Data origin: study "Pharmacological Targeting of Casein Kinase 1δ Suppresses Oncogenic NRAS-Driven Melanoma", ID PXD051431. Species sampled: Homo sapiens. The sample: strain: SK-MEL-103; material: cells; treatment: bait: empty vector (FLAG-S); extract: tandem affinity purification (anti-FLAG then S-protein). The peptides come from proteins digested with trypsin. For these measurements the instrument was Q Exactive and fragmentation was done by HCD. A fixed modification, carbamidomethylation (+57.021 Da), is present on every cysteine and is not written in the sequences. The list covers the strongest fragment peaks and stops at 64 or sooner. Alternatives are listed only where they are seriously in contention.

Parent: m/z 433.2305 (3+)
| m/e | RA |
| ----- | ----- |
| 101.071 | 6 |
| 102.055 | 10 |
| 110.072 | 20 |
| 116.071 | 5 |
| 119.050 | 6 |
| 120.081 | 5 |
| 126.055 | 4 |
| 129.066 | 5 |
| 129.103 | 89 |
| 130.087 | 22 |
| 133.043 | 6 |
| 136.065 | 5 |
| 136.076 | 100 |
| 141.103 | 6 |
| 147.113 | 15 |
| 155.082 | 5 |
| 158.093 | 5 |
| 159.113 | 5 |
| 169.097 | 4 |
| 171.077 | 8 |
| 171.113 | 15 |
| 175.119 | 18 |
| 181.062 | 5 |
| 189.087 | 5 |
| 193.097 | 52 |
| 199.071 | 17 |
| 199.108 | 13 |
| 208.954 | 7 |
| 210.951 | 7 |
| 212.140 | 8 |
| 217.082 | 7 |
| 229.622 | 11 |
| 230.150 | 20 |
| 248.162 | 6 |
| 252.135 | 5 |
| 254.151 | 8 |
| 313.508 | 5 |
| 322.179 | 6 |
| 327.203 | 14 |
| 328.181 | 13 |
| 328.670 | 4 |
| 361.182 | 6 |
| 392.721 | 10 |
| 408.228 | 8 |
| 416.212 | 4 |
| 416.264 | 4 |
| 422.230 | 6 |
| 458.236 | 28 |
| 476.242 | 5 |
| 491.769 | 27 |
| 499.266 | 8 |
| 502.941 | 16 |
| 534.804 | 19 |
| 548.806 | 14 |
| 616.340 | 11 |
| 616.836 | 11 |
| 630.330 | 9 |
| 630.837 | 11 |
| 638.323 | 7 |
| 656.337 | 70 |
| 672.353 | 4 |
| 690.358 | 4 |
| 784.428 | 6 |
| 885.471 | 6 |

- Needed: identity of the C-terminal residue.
  Residue: arginine (R).

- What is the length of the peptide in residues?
  Residue count: 12.

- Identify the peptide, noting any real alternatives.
  1. ESVPTKPTPGER | 0.99

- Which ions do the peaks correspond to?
  a1 = 102.055, y1-NH3 = 158.093, y1 = 175.119, a2 = 189.087, b2-H2O = 199.071, b2 = 217.082, y4++ = 229.622, internal PTK = 327.203, y9+++ = 328.181, y6++ = 328.670, y3 = 361.182, y7++ = 392.721, y4 = 458.236, y9++ = 491.769, y6-H2O = 638.323, y6 = 656.337, y7 = 784.428, y8 = 885.471